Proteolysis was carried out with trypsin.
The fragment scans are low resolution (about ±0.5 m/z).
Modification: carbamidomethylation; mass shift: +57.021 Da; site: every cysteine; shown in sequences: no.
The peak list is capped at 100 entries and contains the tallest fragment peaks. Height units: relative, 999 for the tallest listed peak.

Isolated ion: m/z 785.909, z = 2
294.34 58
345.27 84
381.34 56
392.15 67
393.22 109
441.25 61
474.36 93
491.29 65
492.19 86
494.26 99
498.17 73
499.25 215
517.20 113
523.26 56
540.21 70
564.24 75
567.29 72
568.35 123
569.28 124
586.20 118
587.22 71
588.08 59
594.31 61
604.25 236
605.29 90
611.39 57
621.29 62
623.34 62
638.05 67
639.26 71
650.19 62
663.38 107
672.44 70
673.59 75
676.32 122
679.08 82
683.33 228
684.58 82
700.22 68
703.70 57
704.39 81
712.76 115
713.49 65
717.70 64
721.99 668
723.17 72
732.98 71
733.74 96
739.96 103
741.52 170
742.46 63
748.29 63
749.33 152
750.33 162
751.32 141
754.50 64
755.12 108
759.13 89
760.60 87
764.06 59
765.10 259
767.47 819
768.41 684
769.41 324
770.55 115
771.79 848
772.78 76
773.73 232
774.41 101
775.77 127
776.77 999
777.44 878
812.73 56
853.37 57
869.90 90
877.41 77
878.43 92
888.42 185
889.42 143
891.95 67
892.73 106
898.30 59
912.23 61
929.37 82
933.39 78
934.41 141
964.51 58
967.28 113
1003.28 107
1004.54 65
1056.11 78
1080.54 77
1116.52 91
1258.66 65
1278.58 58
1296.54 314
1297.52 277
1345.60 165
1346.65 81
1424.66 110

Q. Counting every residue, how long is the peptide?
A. Length: 14 residues.

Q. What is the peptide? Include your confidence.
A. KPSAALDSYFTDKK
How sure: 99%

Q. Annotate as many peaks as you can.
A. 776.77 precursor-H2O^2, 721.99 y13^2, 1296.54 b12, 1297.52 b12 isotope, 683.33 b7, 888.42 y7, 1345.60 y12, 568.35 b6, 1424.66 b13, 1116.52 y9, 1346.65 y12 isotope, 933.39 b9, 1080.54 b10, 1258.66 y11, 491.29 y4, 621.29 y5-NH3, 594.31 y10^2, 1278.58 b12-H2O

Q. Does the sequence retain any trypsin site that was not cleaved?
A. 1 missed: after K13.

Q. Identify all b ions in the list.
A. b6, b7, b9, b10, b12 and b13.